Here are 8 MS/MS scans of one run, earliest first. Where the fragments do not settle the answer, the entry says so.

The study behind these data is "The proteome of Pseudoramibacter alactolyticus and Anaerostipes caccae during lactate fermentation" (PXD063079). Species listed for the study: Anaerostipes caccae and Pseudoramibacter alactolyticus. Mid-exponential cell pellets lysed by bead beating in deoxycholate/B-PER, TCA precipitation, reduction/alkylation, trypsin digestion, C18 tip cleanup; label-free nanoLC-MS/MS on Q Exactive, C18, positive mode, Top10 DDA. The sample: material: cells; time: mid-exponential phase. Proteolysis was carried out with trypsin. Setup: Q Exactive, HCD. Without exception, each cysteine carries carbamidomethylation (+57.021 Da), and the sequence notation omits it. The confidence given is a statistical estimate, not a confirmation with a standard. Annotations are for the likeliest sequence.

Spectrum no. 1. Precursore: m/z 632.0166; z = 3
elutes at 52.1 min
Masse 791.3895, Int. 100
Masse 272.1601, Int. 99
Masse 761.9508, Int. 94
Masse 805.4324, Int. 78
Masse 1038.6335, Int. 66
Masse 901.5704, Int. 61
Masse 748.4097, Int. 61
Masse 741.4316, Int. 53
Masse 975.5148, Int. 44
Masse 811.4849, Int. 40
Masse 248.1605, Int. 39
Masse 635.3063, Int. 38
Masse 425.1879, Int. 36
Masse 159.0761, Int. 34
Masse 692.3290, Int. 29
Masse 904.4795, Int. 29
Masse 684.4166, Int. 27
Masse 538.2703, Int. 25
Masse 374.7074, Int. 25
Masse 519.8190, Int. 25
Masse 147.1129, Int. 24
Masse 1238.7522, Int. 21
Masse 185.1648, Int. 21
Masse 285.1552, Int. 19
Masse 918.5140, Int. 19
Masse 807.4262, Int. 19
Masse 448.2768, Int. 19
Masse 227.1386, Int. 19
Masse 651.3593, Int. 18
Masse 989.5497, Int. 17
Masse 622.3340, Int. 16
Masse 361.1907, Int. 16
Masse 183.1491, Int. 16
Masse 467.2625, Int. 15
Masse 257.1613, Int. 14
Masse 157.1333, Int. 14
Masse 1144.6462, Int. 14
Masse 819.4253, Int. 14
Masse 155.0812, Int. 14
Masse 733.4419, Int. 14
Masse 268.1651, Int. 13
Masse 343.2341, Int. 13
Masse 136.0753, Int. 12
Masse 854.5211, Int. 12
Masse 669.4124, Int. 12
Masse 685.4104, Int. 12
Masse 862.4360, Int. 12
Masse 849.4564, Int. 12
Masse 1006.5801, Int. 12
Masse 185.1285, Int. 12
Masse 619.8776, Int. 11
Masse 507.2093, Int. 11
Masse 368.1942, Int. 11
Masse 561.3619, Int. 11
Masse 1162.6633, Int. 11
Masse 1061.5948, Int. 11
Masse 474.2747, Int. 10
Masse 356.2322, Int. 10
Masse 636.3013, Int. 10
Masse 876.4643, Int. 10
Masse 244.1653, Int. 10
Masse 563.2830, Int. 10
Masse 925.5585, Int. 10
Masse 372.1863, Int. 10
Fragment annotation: y1 147.1129; y3 425.1879; y4 538.2703; y5 651.3593; y6 748.4097; y6++ 374.7074; y7 805.4324; y8 918.5140; y9 989.5497; b5 563.2830; b6 692.3290; b7 791.3895; b8 904.4795; b9 975.5148; y3-CH4SO 361.1907; y4-CH4SO 474.2747; y7-CH4SO 741.4316; y8-CH4SO 854.5211; y9-CH4SO 925.5585; y10-CH4SO 1038.6335; b3-NH3 268.1651; internal YDEV 507.2093; immonium Y 136.0753
Candidates, best first:
1) GVKYDEVIAIGPLIMM(+15.99)K isolated at M+1: 0.55
2) GVKYDEVIAIGPLIM(+15.99)MK isolated at M+1: 0.45
The peaks do not settle the modification site.
Observed mass: 1893.028 Da (M+1 peak)

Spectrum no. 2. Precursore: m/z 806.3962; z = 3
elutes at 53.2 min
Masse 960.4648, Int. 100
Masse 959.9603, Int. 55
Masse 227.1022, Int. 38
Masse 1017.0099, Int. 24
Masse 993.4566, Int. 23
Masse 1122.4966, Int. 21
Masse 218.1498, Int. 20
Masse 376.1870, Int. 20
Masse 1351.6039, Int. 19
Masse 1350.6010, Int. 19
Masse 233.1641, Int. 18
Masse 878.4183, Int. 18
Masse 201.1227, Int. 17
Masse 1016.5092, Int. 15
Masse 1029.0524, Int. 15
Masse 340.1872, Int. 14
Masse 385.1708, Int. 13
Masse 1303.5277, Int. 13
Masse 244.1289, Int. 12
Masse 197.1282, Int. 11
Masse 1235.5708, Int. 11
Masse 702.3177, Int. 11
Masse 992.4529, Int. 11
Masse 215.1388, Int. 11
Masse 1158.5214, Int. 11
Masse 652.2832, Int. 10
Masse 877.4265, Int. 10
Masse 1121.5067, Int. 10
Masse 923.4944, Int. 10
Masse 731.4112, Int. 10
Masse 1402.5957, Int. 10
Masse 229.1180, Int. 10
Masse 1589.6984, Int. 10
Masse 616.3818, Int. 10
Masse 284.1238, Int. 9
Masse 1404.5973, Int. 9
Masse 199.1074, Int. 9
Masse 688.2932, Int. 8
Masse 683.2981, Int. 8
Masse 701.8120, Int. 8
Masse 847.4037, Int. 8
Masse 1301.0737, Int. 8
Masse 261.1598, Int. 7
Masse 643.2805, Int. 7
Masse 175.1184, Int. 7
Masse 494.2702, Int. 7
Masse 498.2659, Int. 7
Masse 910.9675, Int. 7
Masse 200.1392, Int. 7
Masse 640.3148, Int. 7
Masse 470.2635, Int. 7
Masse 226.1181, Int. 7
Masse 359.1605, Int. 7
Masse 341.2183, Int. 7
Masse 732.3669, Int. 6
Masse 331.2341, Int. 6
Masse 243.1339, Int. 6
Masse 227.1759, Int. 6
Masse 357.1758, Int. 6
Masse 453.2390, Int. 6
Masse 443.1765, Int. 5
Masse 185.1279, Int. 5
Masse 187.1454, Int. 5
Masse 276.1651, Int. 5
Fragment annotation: y2 218.1498; y3 331.2341; y5 616.3818; y6 731.4112; y16++ 959.9603; y17++ 1016.5092; b4 385.1708; y2-H2O 200.1392; y2-NH3 201.1227; a4 357.1758; y16++ 13C 960.4648; y17++ 13C 1017.0099
Candidates, best first:
1) TGPELPEEEFDRIGDDVWIAK isolated at M+1: 0.90
Observed mass: 2416.167 Da (M+1 peak)
Order not fixed by the main ion series: T1-E4, P6-D15, V17-W18, A20-K21

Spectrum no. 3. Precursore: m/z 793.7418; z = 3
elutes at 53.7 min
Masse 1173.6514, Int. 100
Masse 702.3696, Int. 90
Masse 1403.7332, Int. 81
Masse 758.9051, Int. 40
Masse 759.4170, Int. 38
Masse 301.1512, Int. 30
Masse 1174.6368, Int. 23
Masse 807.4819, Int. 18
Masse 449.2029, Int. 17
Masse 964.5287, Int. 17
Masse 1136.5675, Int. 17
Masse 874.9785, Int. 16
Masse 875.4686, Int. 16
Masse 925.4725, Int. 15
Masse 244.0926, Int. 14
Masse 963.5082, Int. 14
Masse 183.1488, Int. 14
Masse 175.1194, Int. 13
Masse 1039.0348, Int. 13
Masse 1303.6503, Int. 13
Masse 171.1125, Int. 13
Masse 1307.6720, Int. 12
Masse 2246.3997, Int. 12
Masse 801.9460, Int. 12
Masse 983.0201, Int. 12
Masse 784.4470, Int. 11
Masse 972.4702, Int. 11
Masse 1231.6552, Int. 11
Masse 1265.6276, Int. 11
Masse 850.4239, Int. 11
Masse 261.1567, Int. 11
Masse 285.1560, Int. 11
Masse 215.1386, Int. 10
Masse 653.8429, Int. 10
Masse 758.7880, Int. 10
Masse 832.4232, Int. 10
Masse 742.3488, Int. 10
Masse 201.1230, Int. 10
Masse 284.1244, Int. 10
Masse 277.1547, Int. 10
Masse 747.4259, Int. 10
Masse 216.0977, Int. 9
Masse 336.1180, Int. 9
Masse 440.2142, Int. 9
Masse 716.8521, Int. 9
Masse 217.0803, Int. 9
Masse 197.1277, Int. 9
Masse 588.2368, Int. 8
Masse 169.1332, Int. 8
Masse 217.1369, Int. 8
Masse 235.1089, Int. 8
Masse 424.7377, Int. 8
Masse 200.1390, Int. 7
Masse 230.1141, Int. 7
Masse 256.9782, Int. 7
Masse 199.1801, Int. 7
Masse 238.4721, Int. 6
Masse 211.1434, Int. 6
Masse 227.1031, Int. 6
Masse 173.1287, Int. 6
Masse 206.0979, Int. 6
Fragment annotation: y9 964.5287; y11 1136.5675; y13++ 653.8429; y14 1403.7332; y14++ 702.3696; y15++ 758.9051; y19++ 983.0201; b2 171.1125; b3 285.1560; y8-H2O 875.4686; y12-H2O 1231.6552; y20-NH3++ 1039.0348; internal GDA 244.0926; internal N(+0.98)GY 336.1180; internal PGLGD 440.2142; internal N(+0.98)GYI 449.2029
Candidates, best first:
1) GLNEN(+0.98)GYILPGLGDAGDRIFGTK isolated at M+1: 0.90
Observed mass: 2378.204 Da (M+1 peak)
Order not fixed by the main ion series: G1-L2, N5-I8, G11-L12, G13-D14, A15-K23

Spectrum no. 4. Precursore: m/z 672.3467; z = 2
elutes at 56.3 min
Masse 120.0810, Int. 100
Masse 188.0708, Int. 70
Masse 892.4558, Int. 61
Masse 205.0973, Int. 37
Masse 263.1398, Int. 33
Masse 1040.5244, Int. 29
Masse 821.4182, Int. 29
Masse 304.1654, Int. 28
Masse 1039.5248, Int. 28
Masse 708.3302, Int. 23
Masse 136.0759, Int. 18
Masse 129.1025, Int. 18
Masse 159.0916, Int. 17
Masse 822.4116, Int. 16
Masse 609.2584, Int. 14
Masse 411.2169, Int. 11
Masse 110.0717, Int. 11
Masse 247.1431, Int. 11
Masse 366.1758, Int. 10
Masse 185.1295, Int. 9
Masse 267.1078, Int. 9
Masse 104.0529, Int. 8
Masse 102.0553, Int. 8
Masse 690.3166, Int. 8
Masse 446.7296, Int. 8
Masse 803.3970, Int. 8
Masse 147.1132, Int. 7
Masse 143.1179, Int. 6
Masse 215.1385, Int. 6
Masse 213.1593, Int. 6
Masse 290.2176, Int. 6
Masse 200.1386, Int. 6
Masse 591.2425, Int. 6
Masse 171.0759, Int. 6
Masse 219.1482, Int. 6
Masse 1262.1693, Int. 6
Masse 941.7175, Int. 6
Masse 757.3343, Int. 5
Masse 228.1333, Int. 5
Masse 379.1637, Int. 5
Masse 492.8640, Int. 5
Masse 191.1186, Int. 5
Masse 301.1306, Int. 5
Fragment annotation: y1 205.0973; y2 304.1654; b2 267.1078; b3 366.1758; b6 609.2584; b7 708.3302; b8 821.4182; b8++ 411.2169; b9 892.4558; b9++ 446.7296; b10 1039.5248; b6-H2O 591.2425; b7-H2O 690.3166; b8-H2O 803.3970; a1 102.0553; internal LA 185.1295; internal VL 213.1593; internal FV-CO 219.1482; internal FV 247.1431; immonium H 110.0717; immonium F 120.0810; immonium W 159.0916; b10 13C 1040.5244
Candidates, best first:
1) EHVGGEVLAFVW isolated at M+1: 0.99
Observed mass: 1342.679 Da (M+1 peak)
Order not fixed by the main ion series: E1-H2, G4-E6

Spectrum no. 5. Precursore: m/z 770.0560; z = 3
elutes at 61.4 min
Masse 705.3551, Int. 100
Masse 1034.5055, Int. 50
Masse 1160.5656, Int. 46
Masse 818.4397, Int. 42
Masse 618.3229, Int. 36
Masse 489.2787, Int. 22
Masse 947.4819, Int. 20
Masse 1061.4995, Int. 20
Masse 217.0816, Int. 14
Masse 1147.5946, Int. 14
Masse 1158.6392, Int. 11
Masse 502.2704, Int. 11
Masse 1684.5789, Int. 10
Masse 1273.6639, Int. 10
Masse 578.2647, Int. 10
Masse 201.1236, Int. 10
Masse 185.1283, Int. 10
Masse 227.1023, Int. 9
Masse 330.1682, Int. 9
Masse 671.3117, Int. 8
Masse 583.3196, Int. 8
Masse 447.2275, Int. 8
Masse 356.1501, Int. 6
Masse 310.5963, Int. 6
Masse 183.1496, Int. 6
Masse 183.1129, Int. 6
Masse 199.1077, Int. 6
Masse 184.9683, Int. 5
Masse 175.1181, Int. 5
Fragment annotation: y1 175.1181; y4 489.2787; y5 618.3229; y6 705.3551; y7 818.4397; y8 947.4819; y9 1034.5055; y10 1147.5946; b2 185.1283; b4 447.2275; b5 578.2647; b9 1061.4995; b10 1160.5656; b11 1273.6639; internal IS-H2O 183.1129; internal PE-CO 199.1077; internal IS 201.1236; internal SE 217.0816; internal PE 227.1023; internal ISE 330.1682
Candidates, best first:
1) ALFDMKPEEVISEISESNLR isolated at M+1: 0.99
Observed mass: 2307.146 Da (M+1 peak)
Order not fixed by the main ion series: A1-L2, F3-D4, K6-E9, S17-L19

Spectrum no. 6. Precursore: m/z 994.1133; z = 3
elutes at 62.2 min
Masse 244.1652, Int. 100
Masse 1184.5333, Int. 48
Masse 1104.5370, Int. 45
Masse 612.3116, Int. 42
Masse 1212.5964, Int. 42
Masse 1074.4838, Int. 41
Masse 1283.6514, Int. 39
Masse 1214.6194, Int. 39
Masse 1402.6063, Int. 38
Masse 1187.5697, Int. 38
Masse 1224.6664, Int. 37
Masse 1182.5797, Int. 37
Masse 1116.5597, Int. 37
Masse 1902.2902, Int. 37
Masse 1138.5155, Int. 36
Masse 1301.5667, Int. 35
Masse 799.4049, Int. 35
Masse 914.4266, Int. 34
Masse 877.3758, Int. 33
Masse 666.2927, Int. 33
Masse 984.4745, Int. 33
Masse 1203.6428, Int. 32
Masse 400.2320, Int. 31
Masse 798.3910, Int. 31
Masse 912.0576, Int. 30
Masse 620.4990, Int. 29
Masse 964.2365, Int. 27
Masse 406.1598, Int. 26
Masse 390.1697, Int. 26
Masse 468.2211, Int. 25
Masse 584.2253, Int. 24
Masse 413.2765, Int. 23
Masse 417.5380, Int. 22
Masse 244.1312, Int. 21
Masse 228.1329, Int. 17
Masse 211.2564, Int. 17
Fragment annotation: y2 244.1652; y9 1138.5155; y10 1301.5667; b14++ 666.2927; b15 1402.6063; y4-NH3++ 228.1329; internal FEE 406.1598
Candidates, best first:
1) SGHPGGSLSSADMFAYLYFEEM(+15.99)NIDPK isolated at M+1: 0.60
2) something else: 0.40
Observed mass: 2979.318 Da (M+1 peak)

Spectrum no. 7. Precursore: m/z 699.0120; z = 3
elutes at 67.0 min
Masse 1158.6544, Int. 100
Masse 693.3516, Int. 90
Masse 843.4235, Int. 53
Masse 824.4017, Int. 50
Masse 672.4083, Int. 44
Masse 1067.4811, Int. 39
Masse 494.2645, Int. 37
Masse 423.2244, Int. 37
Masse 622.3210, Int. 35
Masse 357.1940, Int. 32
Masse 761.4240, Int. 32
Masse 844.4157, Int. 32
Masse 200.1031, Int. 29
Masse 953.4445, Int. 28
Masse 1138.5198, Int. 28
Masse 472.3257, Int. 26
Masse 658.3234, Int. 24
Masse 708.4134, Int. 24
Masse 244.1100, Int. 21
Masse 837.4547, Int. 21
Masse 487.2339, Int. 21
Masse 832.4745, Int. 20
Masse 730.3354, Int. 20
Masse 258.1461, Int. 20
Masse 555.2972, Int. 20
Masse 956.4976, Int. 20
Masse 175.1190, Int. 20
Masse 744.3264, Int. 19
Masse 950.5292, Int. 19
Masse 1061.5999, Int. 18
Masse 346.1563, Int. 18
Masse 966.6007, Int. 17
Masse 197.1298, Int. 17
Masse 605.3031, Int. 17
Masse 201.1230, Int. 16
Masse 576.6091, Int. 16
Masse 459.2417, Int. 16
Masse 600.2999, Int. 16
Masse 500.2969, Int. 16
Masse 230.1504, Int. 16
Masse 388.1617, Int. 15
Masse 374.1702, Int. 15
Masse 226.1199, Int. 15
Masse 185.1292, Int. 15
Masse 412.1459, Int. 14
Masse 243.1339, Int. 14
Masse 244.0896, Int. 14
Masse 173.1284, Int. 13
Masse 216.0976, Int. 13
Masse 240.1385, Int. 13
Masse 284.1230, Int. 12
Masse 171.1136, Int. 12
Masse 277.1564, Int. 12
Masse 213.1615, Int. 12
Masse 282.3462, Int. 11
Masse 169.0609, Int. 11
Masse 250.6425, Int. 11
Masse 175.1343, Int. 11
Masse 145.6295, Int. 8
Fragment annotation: y3 423.2244; y4 494.2645; y5 622.3210; y6 693.3516; y7 824.4017; y8 953.4445; y9 1067.4811; y10 1138.5198; b2 244.1100; b3 357.1940; b8 843.4235; b9 956.4976; y2-H2O 258.1461; y5-NH3 605.3031
Candidates, best first:
1) WGILGCGVIANEMAQAFEK isolated at M+1: 0.99
Observed mass: 2094.014 Da (M+1 peak)
Order not fixed by the main ion series: W1-G2, L4-V8, F17-K19

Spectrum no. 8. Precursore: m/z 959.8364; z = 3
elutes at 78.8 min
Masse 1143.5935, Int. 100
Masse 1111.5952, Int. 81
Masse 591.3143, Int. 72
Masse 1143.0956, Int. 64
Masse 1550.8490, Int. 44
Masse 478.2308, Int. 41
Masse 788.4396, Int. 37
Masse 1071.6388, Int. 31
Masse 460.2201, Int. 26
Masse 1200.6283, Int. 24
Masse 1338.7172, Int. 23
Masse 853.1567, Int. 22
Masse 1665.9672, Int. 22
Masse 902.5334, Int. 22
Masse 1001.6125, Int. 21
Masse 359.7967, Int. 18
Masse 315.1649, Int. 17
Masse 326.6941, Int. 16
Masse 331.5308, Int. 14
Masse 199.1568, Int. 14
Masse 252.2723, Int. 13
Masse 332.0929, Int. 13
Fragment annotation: y6 788.4396; y9 1071.6388; y14 1550.8490; y20++ 1143.0956; b3 315.1649; b4 478.2308; b5 591.3143; b4-H2O 460.2201; y20++ 13C 1143.5935
Candidates, best first:
1) ADKYLPVDM(+15.99)YIGGVEHAVLHLLYSR isolated at M+2: 0.80
2) ADKYLP(+15.99)VDMYIGGVEHAVLHLLYSR isolated at M+2: 0.05
The peaks do not settle the modification site.
Observed mass: 2876.487 Da (M+2 peak)